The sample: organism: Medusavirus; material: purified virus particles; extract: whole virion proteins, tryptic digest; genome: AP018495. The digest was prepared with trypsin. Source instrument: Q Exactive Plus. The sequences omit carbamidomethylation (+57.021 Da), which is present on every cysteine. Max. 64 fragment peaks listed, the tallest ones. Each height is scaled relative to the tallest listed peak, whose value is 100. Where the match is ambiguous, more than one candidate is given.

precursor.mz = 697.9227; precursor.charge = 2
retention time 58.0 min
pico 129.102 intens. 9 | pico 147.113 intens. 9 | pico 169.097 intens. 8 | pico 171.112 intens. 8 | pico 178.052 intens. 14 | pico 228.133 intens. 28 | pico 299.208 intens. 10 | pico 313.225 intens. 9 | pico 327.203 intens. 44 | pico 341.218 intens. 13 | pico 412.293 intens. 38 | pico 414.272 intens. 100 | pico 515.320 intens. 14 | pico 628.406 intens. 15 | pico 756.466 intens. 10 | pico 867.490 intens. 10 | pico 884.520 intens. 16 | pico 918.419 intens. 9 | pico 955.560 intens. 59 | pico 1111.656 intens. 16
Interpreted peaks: 147.113: y1, 414.272: y4, 515.320: y5, 628.406: y6, 756.466: y7, 884.520: y8, 955.560: y9, 1111.656: y11, 171.112: b2, 341.218: b4, 129.102: y1-H2O, 299.208: y3-H2O, 867.490: y8-NH3, 313.225: a4, 169.097: int PA, 228.133: int GLG, 327.203: int GLGV
Peptide: LGLGVAQQLTPAVK, 99%
Mods: none; Molecular formula: C63H111N17O18; Theoretical neutral mass: 1393.8293 Da; Precursor mass error: +1.1 ppm; Matched intensity: 86%; Cleavages seen: 10 of 13; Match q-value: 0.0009; Measured neutral mass: 1393.831 Da; Order not shown by the fragments: L1-G2, P11-V13